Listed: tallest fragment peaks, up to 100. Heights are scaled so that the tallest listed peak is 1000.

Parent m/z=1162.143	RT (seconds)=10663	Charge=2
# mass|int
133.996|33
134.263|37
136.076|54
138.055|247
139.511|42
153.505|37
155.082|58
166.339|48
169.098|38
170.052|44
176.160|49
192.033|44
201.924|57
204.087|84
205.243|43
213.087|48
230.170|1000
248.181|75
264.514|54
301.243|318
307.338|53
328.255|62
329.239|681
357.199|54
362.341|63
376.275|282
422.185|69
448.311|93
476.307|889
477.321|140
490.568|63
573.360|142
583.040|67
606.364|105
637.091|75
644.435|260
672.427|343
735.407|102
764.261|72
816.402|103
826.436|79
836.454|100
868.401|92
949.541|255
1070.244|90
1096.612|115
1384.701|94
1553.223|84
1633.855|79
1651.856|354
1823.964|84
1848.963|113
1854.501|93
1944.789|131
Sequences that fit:
#1 [+229.1629]-VFPVPGIC[+57.0215]QFLTEETK[+229.1629] [very strong]
Matched intensity: 70% | Cleavages seen: 12 of 15 | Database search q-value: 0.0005 | From protein: Inositol 1,4,5-trisphosphate-gated calcium channel ITPR3 (ITPR3, Q14573) | Location: 2137-2152 | Species: Homo sapiens | Order not shown by the fragments: P5-I7, C8-Q9
Ion assignments:
155.082	int(PG)
230.170	whole tag
301.243	a1
329.239	b1
376.275	y1
448.311	a2
476.307	b2
477.321	y2
573.360	b3
606.364	y3
644.435	a4
672.427	b4
735.407	y4
826.436	y12++
836.454	y5
949.541	y6
1096.612	y7
1384.701	y9
1633.855	y12-H2O
1651.856	y12

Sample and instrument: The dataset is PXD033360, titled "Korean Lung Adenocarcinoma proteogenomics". organism=Homo sapiens. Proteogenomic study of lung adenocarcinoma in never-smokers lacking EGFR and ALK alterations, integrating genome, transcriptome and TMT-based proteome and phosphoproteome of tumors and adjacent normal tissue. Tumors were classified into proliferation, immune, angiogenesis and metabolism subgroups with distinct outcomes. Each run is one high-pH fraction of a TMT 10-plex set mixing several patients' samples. The sample: material: lung tissue; clinical group: never-smoker lung adenocarcinoma without EGFR or ALK alteration; extract: tryptic peptides, high-pH reversed-phase fraction, global proteome; fraction: 20. Proteins were proteolysed with trypsin. Run on Q Exactive, fragmented with HCD.